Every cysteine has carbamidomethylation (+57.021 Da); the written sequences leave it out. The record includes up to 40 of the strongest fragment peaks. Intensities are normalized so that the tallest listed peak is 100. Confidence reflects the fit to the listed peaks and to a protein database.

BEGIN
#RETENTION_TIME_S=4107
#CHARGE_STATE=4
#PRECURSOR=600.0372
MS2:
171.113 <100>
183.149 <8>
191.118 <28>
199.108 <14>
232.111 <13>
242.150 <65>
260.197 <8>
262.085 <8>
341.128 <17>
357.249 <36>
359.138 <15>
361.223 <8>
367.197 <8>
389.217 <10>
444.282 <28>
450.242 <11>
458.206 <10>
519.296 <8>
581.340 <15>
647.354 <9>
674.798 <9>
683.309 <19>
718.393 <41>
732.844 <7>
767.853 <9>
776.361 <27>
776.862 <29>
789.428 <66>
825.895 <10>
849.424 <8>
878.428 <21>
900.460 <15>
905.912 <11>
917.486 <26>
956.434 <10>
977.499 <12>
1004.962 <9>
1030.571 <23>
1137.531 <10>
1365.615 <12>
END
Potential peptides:
* GIAFPTCVSVNNCVCHHSPLK (99%)
Modifications: only the fixed ones
Molecular formula: C102H161N31O30S3
Precursor error: +0.4 ppm
Share of listed intensity explained: 72%
Residues the ladder does not order: G1-I2, L20-K21
Peak assignments: 171.11 [b2], 199.11 [internal PT], 242.15 [b3], 260.20 [y2], 262.09 [internal TC], 341.13 [internal PTC-H2O], 357.25 [y3], 359.14 [internal PTC], 361.22 [a4], 389.22 [b4], 444.28 [y4], 458.21 [internal PTCV], 581.34 [y5], 674.80 [y11-NH3^2], 683.31 [y11^2], 718.39 [y6], 732.84 [y12^2], 767.85 [y13-NH3^2], 776.36 [y13^2], 776.86 [y13^2 isotope], 825.90 [y14^2], 878.43 [y7], 905.91 [y15^2], 956.43 [y16^2], 977.50 [y8], 1004.96 [y17^2], 1137.53 [y9], 1365.62 [y11]
Further peaks fit a co-eluting peptide: AVLQAAQMAGLK, charge 2, m/z 600.84; its peaks: 519.30 [y5], 647.35 [y6], 789.43 [y8], 917.49 [y9], 1030.57 [y10]

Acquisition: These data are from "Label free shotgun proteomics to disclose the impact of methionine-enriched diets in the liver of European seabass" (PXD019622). The origin of the sample is Dicentrarchus labrax. Liver protein extracted in urea/thiourea/CHAPS, 2-D cleanup, SP3 preparation, Trypsin/LysC digestion; nanoLC on 50 cm C18 EASY-Spray column coupled to Q Exactive, positive DDA top-10 HCD; TOP3 precursor-intensity label-free quantification. Proteins were cut into peptides with trypsin. Instrument used: Q Exactive.